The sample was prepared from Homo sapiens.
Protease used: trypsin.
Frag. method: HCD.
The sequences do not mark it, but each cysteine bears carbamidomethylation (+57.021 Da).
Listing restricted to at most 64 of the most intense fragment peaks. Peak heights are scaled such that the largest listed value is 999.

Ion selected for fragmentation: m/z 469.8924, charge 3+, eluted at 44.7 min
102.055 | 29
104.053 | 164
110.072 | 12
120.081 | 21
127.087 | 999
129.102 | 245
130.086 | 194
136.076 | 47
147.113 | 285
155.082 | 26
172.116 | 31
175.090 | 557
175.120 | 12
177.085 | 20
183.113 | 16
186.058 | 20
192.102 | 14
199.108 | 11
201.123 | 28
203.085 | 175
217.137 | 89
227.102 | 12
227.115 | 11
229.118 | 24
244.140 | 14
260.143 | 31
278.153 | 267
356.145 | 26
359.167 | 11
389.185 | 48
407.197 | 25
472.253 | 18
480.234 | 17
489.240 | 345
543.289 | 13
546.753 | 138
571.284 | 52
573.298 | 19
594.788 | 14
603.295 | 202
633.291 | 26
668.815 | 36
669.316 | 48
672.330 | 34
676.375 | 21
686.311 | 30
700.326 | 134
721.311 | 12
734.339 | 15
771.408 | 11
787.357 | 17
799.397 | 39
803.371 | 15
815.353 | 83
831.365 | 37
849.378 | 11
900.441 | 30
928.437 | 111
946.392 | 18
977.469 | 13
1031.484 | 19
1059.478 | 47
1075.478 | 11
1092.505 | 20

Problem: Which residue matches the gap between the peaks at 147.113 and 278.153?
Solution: They sit 131.040 apart, and that matches methionine (M) (residue mass 131.040).

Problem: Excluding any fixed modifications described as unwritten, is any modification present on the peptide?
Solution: No reportable modification.

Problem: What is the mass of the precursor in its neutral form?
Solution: It is 1406.655 Da, since (m/z − 1.00728) × 3 gives that value.

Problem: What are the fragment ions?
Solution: immonium E 102.055, immonium M 104.053, y1-H2O+ 129.102, y1-NH3+ 130.086, y1+ 147.113, a2+ 175.090, TP internal 199.108, ID-CO internal 201.123, b2+ 203.085, PE internal 227.102, ID internal 229.118, SR internal 244.140, y2-H2O+ 260.143, y2+ 278.153, PEE internal 356.145, DSR internal 359.167, y3-H2O+ 389.185, y3+ 407.197, IDSR internal 472.253, y8-H2O++ 480.234, y8++ 489.240, y9++ 546.753, y10-NH3++ 594.788, y10++ 603.295, y5+ 633.291, y11++ 668.815, y11++ isotope 669.316, y6+ 734.339, y8+ 977.469, y9-NH3+ 1075.478, y9+ 1092.505

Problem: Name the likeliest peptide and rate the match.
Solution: AMIDSRTPEEMK
ID confidence: high

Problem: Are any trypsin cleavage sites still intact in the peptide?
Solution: 1, on the C-terminal side of R6.

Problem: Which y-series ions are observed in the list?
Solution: y1, y2, y3, y5, y6, y8, y9, y10 and y11.

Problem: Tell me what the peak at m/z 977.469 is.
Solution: Ion: y8+. m/z: 977.469. Corresponds to the last 8 residues (SRTPEEMK), charge 1+.

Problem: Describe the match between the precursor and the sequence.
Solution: The calculated m/z comes out at 469.8917, for an error of +1.4 ppm.